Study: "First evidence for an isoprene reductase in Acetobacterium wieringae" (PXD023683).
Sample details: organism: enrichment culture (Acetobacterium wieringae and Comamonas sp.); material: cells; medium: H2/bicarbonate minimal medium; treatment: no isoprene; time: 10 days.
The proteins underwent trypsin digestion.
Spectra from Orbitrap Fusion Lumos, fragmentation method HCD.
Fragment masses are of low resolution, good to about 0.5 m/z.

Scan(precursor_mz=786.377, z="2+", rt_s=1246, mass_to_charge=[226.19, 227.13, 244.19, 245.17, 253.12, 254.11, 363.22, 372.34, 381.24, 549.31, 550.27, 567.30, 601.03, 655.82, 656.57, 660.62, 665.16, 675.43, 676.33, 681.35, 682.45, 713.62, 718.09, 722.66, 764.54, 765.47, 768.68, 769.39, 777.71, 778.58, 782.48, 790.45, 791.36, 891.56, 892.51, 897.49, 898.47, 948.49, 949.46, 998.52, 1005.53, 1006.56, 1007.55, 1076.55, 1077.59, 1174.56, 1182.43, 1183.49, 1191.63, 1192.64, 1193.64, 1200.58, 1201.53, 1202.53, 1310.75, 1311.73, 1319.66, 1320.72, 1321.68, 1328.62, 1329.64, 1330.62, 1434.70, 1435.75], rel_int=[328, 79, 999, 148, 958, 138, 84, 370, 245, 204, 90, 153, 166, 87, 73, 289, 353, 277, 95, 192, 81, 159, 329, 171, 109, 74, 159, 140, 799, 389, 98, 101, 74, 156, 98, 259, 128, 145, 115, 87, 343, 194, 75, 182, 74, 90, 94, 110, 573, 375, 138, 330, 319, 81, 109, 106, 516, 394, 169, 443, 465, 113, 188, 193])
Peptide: HDKWNTDTSDKPK
Estimated confidence: secure, 99%
Competing matches: none found
Chemical formula: C67H102N20O24; Monoisotopic mass: 1570.7376 Da; Share of listed intensity explained: 72%; Backbone bonds with an ion: 11 of 12; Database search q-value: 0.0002; Stretches of unproven order: S9-D10
Ions assigned: {"y2 +PK": 244.19, "y3 +K": 372.34, "y6 +TSD": 675.43, "y7 +D": 790.45, "y8 +T": 891.56, "y9 +N": 1005.53, "y10 +W": 1191.63, "y11 +K": 1319.66, "y11(2+)": 660.62, "y12 +D": 1434.70, "y12(2+)": 718.09, "b2 +HD": 253.12, "b3 +K": 381.24, "b4 +W": 567.30, "b5 +N": 681.35, "b6 +T": 782.48, "b7 +D": 897.49, "b8 +T": 998.52, "b10 +SD": 1200.58, "b10(2+)": 601.03, "b11 +K": 1328.62, "b12(2+) +P": 713.62, "y2-18": 226.19, "y10-17": 1174.56, "b3-18": 363.22, "b4-18": 549.31, "b10-18": 1182.43, "b10-17": 1183.49, "parent-18(2+)": 777.71, "y6 M+1": 676.33, "b5 M+1": 682.45, "y8 M+1": 892.51, "b7 M+1": 898.47, "y9 M+1": 1006.56, "y10 M+1": 1192.64, "y11 M+1": 1320.72, "y12 M+1": 1435.75}